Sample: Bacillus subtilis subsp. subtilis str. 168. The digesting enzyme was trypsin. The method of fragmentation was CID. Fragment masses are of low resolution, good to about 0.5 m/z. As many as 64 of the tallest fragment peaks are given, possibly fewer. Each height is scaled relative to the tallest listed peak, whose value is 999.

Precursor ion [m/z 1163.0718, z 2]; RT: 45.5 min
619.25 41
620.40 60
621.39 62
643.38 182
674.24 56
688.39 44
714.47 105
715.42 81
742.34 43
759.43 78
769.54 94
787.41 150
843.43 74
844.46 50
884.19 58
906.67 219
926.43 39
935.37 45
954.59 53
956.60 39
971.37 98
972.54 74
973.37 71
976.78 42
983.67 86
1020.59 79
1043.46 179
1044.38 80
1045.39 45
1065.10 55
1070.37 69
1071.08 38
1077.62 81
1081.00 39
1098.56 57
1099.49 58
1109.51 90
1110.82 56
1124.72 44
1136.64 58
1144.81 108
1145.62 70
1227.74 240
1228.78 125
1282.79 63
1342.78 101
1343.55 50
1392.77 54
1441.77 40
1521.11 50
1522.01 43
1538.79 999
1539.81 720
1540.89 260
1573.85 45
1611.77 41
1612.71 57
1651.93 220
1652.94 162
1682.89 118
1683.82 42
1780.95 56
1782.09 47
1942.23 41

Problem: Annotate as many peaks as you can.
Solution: 643.38: y5 | 674.24: b6 | 714.47: y6 | 759.43: a7 | 769.54: b7-H2O | 787.41: b7 | 843.43: y7 | 844.46: y7+i | 954.59: y8-H2O | 971.37: y17(2+) | 983.67: b9 | 1020.59: y18(2+) | 1043.46: y9 | 1044.38: y9+i | 1098.56: b10 | 1227.74: y11 | 1228.78: y11+i | 1282.79: b12 | 1342.78: y12 | 1441.77: y13 | 1538.79: y14 | 1539.81: y14+i | 1611.77: b15 | 1651.93: y15 | 1652.94: y15+i | 1682.89: b16 | 1683.82: b16+i | 1780.95: y16 | 1782.09: y16+i

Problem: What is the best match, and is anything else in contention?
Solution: GEVVC[+57.0215]ELPVDALAEEAPVYHK
Confidence: 0.99